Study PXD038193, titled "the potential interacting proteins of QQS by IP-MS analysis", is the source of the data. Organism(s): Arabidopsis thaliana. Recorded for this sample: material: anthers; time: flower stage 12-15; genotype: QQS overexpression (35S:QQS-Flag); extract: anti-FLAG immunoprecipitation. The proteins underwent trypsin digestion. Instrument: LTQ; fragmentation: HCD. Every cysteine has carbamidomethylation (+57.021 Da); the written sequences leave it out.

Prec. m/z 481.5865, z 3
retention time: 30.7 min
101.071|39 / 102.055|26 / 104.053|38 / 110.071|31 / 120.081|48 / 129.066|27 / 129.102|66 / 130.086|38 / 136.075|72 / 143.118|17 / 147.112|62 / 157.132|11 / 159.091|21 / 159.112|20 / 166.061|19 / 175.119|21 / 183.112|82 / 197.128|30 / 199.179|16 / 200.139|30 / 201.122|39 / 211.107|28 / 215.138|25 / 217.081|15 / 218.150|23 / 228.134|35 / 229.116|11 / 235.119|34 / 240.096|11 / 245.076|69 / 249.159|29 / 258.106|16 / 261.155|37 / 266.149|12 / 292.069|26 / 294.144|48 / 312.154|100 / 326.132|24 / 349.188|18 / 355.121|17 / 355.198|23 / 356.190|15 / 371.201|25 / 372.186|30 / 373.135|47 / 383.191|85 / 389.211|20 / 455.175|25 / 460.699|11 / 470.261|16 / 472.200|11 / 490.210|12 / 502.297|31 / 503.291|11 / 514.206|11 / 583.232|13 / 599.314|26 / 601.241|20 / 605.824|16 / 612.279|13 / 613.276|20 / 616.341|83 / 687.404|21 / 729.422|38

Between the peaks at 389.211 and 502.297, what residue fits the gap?
The step is 113.086; leucine or isoleucine (L/I) has residue mass 113.084 and matches it.

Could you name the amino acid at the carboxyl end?
It is lysine (K).

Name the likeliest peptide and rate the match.
EVDEQILNIQNK (0.99)

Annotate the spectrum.
147.112: y1, 261.155: y2, 389.211: y3, 502.297: y4, 616.341: y5, 729.422: y6, 229.116: b2, 601.241: b5, 129.102: y1-H2O, 130.086: y1-NH3, 371.201: y3-H2O, 372.186: y3-NH3, 599.314: y5-NH3, 211.107: b2-H2O, 326.132: b3-H2O, 455.175: b4-H2O, 583.232: b5-H2O, 102.055: a1, 201.122: a2, 355.121: internal DEQ-H2O, 356.190: internal NIQ, 373.135: internal DEQ, 472.200: internal VDEQ, 101.071: immonium Q

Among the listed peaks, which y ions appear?
y1, y2, y3, y4, y5 and y6.